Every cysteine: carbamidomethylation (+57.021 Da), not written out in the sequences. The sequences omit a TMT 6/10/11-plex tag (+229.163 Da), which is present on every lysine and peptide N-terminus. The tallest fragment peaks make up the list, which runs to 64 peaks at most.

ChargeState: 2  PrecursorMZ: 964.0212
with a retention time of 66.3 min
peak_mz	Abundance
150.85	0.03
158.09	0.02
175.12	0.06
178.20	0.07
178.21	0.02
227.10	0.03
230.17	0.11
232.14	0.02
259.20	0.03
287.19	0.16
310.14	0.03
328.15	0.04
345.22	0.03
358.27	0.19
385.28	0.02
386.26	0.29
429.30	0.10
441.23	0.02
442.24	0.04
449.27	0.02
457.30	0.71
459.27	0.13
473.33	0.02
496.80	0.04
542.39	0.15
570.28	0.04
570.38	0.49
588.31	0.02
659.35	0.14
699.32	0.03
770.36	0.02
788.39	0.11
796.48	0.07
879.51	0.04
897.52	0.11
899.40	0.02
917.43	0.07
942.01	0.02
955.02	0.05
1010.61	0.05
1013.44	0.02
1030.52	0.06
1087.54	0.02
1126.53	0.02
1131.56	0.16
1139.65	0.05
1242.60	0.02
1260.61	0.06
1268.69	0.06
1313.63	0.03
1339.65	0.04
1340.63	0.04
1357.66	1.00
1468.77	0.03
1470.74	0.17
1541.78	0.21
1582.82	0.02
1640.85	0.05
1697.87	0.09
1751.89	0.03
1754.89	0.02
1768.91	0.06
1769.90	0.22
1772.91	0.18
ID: GVALPETIEEAENLGR (very strong, 99%)
Mods: only the fixed ones | Matched intensity: 85% | Cleavages seen: 15 of 15 | Order not fixed by the main ion series: none
Fragment annotation: 158.09 y1-NH3+; 175.12 y1+; 227.10 PE internal; 230.17 tag ion; 232.14 y2+; 259.20 a1+; 287.19 b1+; 310.14 PET-H2O internal; 328.15 PET internal; 345.22 y3+; 358.27 a2+; 386.26 b2+; 429.30 a3+; 441.23 LPET internal; 442.24 y4-NH3+; 457.30 b3+; 459.27 y4+; 542.39 a4+; 570.28 PETIE internal; 570.38 b4+; 588.31 y5+; 659.35 y6+; 699.32 PETIEE internal; 788.39 y7+; 796.48 b6+; 879.51 b7-H2O+; 897.52 b7+; 917.43 y8+; 955.02 precursor-H2O++; 1010.61 b8+; 1030.52 y9+; 1131.56 y10+; 1139.65 b9+; 1242.60 y11-H2O+; 1260.61 y11+; 1268.69 b10+; 1339.65 y12-H2O+; 1340.63 y12-NH3+; 1357.66 y12+; 1468.77 b12+; 1470.74 y13+; 1541.78 y14+; 1582.82 b13+; 1640.85 y15+

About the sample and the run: Derived from Mus musculus. Study of how liver-specific loss of the biotin ligase Hlcs, which removes all biotin-dependent carboxylation, changes the liver proteome. Livers of 24 h fasted Hlcs floxed mice injected with eGFP (control) or iCre virus were pooled in one TMT 10-plex set and fractionated into 24 fractions. Protein cleavage by trypsin. Data were collected with HCD fragmentation on Orbitrap Fusion Lumos.